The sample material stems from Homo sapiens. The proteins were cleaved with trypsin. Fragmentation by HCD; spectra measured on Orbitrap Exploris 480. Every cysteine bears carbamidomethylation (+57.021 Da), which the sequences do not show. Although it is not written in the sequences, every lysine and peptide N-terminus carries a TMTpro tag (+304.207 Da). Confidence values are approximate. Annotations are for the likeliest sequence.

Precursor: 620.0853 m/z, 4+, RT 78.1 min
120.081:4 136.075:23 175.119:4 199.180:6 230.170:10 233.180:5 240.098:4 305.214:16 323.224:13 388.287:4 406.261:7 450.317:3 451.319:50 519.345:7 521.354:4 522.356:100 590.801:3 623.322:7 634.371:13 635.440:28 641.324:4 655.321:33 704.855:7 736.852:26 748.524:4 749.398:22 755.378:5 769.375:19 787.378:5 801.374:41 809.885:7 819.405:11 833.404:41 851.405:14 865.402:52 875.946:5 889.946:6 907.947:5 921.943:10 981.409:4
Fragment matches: 451.319: y1 +K; 522.356: y2 +A; 635.440: y3 +I; 748.524: y4 +L; 406.261: b1 +T; 519.345: b2 +L; 634.371: b3 +N(+0.98); 749.398: b4 +D; 590.801: b7++ +M(+15.99)RQ; 655.321: b8++ +E; 736.852: b9++ +Y; 801.374: b10++ +E; 865.402: b11++ +Q; 921.943: b12++ +L; 136.075: immonium Y; 305.214: cleaved tag
First choice: TLN(+0.98)DM(+15.99)RQEYEQLIAK
Assignment confidence: 99%
Modifications: deamidation on N3 and oxidation on M5; Chemical formula: C95[13C]14H179N23[15N]4O35S; Calculated monoisotopic mass: 2476.3129 Da; Error: -0.3 ppm; Share of listed intensity explained: 69%; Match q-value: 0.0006; Protein: Keratin, type I cytoskeletal 9 (KRT9, P35527); Precursor neutral mass: 2476.312 Da